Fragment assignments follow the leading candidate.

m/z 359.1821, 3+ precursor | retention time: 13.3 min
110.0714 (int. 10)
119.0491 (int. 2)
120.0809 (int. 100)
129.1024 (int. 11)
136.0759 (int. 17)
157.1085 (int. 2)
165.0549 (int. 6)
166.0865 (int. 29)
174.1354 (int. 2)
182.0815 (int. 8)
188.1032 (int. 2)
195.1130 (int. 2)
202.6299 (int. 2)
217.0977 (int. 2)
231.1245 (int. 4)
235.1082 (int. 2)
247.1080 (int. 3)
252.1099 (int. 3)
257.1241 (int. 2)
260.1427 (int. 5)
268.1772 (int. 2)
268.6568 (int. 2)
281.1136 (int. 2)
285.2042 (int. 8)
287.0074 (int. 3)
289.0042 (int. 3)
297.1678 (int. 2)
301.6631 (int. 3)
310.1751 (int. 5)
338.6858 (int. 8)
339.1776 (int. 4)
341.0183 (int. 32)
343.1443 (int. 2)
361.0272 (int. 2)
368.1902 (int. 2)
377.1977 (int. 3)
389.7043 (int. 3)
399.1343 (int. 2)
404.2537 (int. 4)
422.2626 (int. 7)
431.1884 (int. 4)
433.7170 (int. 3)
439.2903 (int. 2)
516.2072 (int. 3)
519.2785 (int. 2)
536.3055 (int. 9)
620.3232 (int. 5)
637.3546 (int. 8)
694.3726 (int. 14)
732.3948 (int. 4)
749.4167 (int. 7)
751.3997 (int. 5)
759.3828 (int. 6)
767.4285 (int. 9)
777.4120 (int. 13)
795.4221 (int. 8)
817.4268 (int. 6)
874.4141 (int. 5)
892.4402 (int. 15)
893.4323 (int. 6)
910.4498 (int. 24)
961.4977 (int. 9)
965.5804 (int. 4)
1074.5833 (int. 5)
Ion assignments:
* 110.0714 = imm. H
* 120.0809 = imm. F
* 166.0865 = y1+
* 202.6299 = b3-H2O++
* 252.1099 = int(HN)
* 260.1427 = b4-NH3++
* 268.1772 = b2-NH3+
* 268.6568 = b4++
* 281.1136 = y2+
* 285.2042 = b2+
* 310.1751 = b5-H2O++
* 338.6858 = b6-H2O++
* 339.1776 = b6-NH3++
* 389.7043 = b7-NH3++
* 404.2537 = b3-H2O+
* 422.2626 = b3+
* 519.2785 = b4-NH3+
* 536.3055 = b4+
* 620.3232 = b5-NH3+
* 637.3546 = b5+
* 694.3726 = b6+
* 767.4285 = a7+
* 777.4120 = b7-H2O+
* 795.4221 = b7+
* 892.4402 = b8-H2O+
* 910.4498 = b8+
Interpretation: RKHNTGTDF
Est. probability: 0.99
Alternatives: n/a
Modified residues: none
Chemical formula: C45H70N16O15
Calculated mass: 1074.5207 Da
Neutral mass: 1074.524 Da
Order not shown by the fragments: R1-K2

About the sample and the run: The sample derives from Homo sapiens. The sample: material: primary tumor tissue (colon); clinical group: colorectal adenocarcinoma; extract: HLA class I peptides (W6/32 immunoprecipitation). These are peptides measured without any protease digest. The instrument used was Orbitrap Ascend.